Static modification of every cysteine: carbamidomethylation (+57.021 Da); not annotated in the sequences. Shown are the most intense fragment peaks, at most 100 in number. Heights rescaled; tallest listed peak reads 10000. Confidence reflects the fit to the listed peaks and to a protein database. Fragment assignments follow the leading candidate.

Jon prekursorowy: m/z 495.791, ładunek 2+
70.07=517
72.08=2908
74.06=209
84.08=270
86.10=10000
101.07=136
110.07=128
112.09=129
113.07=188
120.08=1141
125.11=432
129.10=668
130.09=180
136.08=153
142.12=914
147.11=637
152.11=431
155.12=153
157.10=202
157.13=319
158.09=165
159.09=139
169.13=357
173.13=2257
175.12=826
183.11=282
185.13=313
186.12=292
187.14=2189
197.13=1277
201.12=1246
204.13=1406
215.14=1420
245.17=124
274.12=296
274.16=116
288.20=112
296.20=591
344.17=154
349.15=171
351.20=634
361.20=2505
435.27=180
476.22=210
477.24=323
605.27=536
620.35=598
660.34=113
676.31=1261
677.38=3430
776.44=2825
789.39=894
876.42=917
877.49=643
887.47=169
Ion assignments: imm. L/I 86.10, y6 677.38, imm. V 72.08, y7 776.44, int TV-CO 173.13, a2 187.14, b2 215.14, b2-H2O 197.13, int TV 201.12, imm. F 120.08, y1 175.12, int VG-CO 129.10, y8 877.49, y5 620.35, b3-H2O 296.20, int TV-H2O 183.11, imm. T 74.06, int VG 157.10, y3 435.27, y1-NH3 158.09, imm. Q 101.07, imm. R-NH3 112.09, y6-NH3 660.34, y2 288.20
Call: LTVGGQFLR, high, 99%
Mods: none | Molecular formula: C45H75N13O12 | Theoretical neutral mass: 989.5658 Da | Share of listed intensity explained: 69% | Backbone bonds with an ion: 7 of 8 | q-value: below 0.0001 | From protein: TonB-dependent receptor (Pden_2046, A1B3P4) | Residues: 351-359 | Organism: Paracoccus denitrificans | Observed mass: 989.567 Da

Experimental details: The analysed material came from Paracoccus denitrificans PD1222. Digestion of the proteins employed trypsin. The mass spectrometer used for acquisition was Q Exactive.